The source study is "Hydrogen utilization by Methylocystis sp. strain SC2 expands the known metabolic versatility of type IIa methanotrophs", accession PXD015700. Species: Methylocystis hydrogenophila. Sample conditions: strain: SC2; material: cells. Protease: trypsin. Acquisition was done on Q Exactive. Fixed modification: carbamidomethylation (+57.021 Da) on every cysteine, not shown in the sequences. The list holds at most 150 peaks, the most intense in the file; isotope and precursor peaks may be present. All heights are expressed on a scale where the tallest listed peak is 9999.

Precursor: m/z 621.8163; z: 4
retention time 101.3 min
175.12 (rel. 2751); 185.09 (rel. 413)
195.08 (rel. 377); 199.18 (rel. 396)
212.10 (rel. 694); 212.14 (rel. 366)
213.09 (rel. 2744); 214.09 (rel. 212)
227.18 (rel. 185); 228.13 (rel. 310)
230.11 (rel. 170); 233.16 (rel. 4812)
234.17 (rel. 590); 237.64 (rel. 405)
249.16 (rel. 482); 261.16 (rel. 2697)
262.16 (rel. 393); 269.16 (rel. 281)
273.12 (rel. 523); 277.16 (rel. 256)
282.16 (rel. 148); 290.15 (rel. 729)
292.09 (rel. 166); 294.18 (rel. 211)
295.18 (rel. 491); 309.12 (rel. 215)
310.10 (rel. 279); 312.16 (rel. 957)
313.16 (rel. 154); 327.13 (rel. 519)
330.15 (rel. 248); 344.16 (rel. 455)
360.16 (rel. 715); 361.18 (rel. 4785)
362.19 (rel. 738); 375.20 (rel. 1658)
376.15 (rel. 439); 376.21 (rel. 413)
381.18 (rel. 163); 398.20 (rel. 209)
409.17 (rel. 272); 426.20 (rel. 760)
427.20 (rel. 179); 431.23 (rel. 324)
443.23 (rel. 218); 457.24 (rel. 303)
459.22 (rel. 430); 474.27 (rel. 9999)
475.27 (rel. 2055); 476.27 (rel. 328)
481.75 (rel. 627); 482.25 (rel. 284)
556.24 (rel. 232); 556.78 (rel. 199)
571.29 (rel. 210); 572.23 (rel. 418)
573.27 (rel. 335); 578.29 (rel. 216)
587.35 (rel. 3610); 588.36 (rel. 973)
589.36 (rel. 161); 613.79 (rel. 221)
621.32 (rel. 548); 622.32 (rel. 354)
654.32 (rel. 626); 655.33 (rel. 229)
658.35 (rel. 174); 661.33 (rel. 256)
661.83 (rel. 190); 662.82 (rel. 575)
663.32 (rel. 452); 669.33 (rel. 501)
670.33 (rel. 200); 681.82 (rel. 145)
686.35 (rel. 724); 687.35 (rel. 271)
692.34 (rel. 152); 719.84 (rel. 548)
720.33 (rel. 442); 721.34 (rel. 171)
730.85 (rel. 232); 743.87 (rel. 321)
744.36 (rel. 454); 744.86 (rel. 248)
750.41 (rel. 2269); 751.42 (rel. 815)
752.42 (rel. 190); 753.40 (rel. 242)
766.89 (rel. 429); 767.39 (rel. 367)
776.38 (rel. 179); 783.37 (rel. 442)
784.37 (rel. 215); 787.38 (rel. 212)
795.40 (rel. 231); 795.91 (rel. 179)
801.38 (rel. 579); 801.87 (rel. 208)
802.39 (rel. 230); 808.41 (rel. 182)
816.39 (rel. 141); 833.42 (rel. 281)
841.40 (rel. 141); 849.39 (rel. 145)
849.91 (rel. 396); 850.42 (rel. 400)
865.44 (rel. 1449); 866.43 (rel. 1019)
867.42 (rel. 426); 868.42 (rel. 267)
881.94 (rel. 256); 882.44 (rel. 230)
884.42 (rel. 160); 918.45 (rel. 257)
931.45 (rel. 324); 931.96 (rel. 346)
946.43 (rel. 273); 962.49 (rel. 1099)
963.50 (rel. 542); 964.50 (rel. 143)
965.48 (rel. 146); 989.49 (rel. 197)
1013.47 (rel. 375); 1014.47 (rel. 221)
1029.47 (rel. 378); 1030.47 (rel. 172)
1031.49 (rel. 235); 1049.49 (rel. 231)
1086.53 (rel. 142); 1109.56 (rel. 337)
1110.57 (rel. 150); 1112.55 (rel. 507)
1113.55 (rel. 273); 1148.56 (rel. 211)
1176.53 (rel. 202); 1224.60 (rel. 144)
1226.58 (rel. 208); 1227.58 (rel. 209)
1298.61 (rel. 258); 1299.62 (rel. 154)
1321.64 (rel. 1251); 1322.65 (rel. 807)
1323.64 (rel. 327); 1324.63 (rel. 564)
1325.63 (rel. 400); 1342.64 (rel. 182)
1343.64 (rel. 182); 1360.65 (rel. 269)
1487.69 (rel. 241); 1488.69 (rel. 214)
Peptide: FLNPDVFTTKPDFPDYLLADR (confidence 0.99)
PTMs: none
Precursor mass error: -0.5 ppm
Intensity explained: 72%
Backbone bonds with an ion: 15 of 20
Ions assigned: 474.27 -> y_4 | 233.16 -> a_2 | 361.18 -> y_3 | 587.35 -> y_5 | 175.12 -> y_1 | 213.09 -> internal PD | 261.16 -> b_2 | 750.41 -> y_6 | 475.27 -> y_4 13C | 375.20 -> b_3 | 865.44 -> y_7 | 1321.64 -> y_11 | 962.49 -> y_8 | 588.36 -> y_5 13C | 312.16 -> internal PDV | 751.42 -> y_6 13C | 1322.65 -> y_11 13C | 426.20 -> internal NPDV | 362.19 -> y_3 13C | 290.15 -> y_2 | 686.35 -> b_6 | 360.16 -> internal PDF | 212.10 -> internal NP | 481.75 -> y_8^2 | 234.17 -> a_2 13C | 963.50 -> y_8 13C | 273.12 -> y_2-NH3 | 327.13 -> internal NPD | 1112.55 -> y_19^2 | 669.33 -> b_6-NH3 | 249.16 -> internal YL-CO | 344.16 -> y_3-NH3 | 376.15 -> internal PDY | 459.22 -> internal PDVF | 766.89 -> y_13-H2O^2 | 376.21 -> b_3 13C | 185.09 -> internal PD-CO | 237.64 -> y_4^2 | 199.18 -> internal LL-CO | 262.16 -> b_2 13C | 767.39 -> y_13-H2O^2 13C | 1109.56 -> y_9 | 476.27 -> y_4 13C2 | 1323.64 -> y_11 13C2 | 228.13 -> internal LN | 457.24 -> y_4-NH3 | 482.25 -> y_8^2 13C | 833.42 -> b_7 | 687.35 -> b_6 13C | 277.16 -> internal YL | 661.33 -> y_11^2 | 214.09 -> internal PD 13C | 294.18 -> y_5^2 | 670.33 -> b_6-NH3 13C | 556.78 -> y_19^4 | 661.83 -> y_11^2 13C | 752.42 -> y_6 13C2 | 227.18 -> internal LL | 427.20 -> internal NPDV 13C | 658.35 -> a_6 | 589.36 -> y_5 13C2 | 313.16 -> internal PDV 13C | 1110.57 -> y_9 13C | 1224.60 -> y_10 | 964.50 -> y_8 13C2 | 816.39 -> b_7-NH3